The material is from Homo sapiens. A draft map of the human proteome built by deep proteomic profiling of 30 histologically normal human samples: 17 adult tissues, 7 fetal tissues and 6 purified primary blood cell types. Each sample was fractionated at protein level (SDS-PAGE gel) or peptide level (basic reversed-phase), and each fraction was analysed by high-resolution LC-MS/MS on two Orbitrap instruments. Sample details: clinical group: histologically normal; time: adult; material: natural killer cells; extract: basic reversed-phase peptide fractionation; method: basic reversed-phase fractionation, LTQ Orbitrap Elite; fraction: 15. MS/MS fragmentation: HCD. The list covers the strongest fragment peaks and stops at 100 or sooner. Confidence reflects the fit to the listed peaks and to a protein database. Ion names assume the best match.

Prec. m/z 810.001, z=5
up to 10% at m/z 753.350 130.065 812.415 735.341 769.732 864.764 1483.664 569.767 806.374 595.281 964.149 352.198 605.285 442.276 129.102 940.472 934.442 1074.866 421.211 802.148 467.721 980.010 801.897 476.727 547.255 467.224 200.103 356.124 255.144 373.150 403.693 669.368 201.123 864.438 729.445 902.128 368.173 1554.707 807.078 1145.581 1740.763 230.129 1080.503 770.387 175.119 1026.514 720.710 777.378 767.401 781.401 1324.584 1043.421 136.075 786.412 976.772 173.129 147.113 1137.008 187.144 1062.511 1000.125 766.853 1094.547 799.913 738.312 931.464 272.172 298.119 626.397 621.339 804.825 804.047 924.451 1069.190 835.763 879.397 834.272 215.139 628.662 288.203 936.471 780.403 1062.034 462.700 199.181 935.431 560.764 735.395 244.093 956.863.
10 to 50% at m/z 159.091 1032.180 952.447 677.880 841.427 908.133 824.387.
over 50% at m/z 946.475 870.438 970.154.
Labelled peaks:
y24^3: 946.475
y22^3: 870.438
y25^3: 970.154
imm W: 159.091
y26^3: 1032.180
b9: 952.447
y12^2: 677.880
y21^3: 841.427
y23^3: 908.133
b8: 824.387
b7: 753.350
y20^3: 812.415
b7-18: 735.341
y19^3: 769.732
b10^2: 569.767
b15^2: 806.374
b5: 595.281
b3: 352.198
b11^2: 605.285
b9-18: 934.442
y27^3: 1074.866
b9-18^2: 467.721
b9^2: 476.727
b4: 467.224
internal AQ: 200.103
y2-17: 255.144
internal WAD: 373.150
b8-18^2: 403.693
y12-17^2: 669.368
internal LS: 201.123
y15^2: 864.438
b7-18^2: 368.173
y19-17^2: 1145.581
y1: 175.119
y18^3: 720.710
b12: 1324.584
imm Y: 136.075
y7: 786.412
internal LS-28: 173.129
a2: 187.144
y14^2: 799.913
y2: 272.172
y11^2: 621.339
a9: 924.451
b2: 215.139
y16^3: 628.662
b10-18^2: 560.764
y13^2: 735.395
internal DQ: 244.093
Best hit: TLHDQGTAQWADLSSQFYLREEDIGKNRAEVSQPR
Certainty: 99%
Matched intensity: 80%
Backbone bonds with an ion: 24 of 34
Protein: Ubiquitin-like modifier-activating enzyme 1 (UBA1, P22314)
Protein positions: 100-134
Taxon: Homo sapiens
Residues the ladder does not order: T1-L2, G6-T7, Y18-L19, G25-R28, A29-Q33